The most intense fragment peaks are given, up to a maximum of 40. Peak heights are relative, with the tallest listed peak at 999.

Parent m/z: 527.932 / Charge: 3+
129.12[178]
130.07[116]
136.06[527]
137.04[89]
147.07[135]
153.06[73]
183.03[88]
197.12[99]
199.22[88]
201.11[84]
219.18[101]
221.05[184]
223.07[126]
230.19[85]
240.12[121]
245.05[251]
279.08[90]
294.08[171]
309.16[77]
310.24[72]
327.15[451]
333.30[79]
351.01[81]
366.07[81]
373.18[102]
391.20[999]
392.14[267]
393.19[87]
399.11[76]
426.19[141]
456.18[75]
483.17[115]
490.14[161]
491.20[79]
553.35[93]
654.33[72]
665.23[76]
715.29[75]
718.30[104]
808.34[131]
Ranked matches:
- EKENLSYDLVPM[Oxidation]K	99%
Elemental formula: C69H112N16O24S
Explained intensity: 46%
Cleavages seen: 3 of 12
Protein match: Heat shock protein 105 kDa (Hsph1, Q66HA8)
Residues: 83-95
Measured neutral mass: 1580.774 Da
Order not shown by the fragments: E1-V10
Explained peaks: 136.06 = imm Y; 147.07 = y1; 230.19 = a2; 240.12 = b2-H2O; 294.08 = y2; 373.18 = y3-H2O; 391.20 = y3; 392.14 = y3 iso1; 483.17 = b4-H2O; 490.14 = y4 or b8^2; 718.30 = y6 or b12^2

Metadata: The sample comes from Rattus norvegicus. Experimental condition: strain: Sprague Dawley; material: ventral tegmental area tissue; extract: RIPA lysate, SDS-PAGE in-gel trypsin digest. Instrument of acquisition: Orbitrap Fusion Lumos. Fragments were measured at unit resolution, so match them within 0.5 m/z.